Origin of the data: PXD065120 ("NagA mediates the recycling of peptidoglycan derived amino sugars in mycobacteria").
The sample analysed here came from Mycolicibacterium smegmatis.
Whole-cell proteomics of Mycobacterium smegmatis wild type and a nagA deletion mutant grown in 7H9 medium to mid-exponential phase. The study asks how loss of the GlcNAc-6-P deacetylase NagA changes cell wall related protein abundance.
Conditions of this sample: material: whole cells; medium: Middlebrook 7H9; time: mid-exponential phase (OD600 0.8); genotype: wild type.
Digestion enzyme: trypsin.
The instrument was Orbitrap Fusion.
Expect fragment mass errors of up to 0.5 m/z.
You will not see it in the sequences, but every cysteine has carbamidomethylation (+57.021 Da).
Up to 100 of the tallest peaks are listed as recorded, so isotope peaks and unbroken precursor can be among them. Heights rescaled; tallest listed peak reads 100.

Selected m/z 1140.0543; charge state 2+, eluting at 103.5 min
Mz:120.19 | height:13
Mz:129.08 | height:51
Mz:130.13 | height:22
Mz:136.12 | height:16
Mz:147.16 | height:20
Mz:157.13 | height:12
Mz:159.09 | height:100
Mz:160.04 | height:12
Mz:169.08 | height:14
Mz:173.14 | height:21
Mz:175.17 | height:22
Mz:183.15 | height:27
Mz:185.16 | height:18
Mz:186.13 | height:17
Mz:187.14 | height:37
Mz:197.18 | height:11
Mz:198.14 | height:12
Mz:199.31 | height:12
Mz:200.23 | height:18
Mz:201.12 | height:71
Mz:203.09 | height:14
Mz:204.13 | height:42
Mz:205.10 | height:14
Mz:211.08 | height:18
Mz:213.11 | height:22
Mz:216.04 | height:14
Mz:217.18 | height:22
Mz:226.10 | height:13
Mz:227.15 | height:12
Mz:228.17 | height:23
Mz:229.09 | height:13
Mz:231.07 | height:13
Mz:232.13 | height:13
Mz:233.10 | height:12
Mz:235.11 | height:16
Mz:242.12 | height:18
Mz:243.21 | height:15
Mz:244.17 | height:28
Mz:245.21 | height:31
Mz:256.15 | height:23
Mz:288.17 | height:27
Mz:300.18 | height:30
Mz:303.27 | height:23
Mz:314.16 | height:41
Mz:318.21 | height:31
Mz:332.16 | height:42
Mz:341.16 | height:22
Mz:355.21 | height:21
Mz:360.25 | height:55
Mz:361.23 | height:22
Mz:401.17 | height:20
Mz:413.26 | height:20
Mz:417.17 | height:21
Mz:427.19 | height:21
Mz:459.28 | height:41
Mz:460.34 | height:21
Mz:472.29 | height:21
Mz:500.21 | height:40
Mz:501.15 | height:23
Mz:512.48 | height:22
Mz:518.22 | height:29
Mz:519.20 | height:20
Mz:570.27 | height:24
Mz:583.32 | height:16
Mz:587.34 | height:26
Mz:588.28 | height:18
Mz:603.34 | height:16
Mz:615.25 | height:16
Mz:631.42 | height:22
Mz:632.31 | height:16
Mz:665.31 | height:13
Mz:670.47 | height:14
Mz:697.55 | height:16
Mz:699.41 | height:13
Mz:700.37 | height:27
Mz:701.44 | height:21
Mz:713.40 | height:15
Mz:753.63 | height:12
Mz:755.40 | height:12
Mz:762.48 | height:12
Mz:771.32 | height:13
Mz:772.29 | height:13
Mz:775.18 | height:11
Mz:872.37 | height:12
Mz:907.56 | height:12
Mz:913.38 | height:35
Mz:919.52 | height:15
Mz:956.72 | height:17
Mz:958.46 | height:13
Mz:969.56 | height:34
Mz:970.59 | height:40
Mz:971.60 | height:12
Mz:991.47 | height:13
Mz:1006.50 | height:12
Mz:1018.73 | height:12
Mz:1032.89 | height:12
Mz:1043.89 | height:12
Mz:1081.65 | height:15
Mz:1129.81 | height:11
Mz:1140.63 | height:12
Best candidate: EAMWLSFDSDQPTALQVGVGK
Confidence: 99%
Not ruled out: none
Modified residues: none | Monoisotopic mass: 2278.0940 Da | Error: +0.0 ppm | Backbone bonds with an ion: 12 of 20 | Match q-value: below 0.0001 | From protein: Integral membrane protein (MSMEI_6600, I7GG50) | Residues: 74-94 | Observed mass: 2278.094 Da
Peak annotations: 159.09 [immonium W], 201.12 [b2], 360.25 [y4], 129.08 [y1-H2O], 204.13 [y2], 332.16 [b3], 459.28 [y5], 314.16 [b3-H2O], 500.21 [b4-H2O], 187.14 [y2-NH3], 969.56 [y10], 518.22 [b4], 700.37 [y7 or b6-H2O], 183.15 [b2-H2O], 587.34 [y6], 570.27 [y6-NH3], 303.27 [y3], 631.42 [b5], 173.14 [a2], 147.16 [y1], 603.34 [a5], 771.32 [y8], 120.19 [immonium F]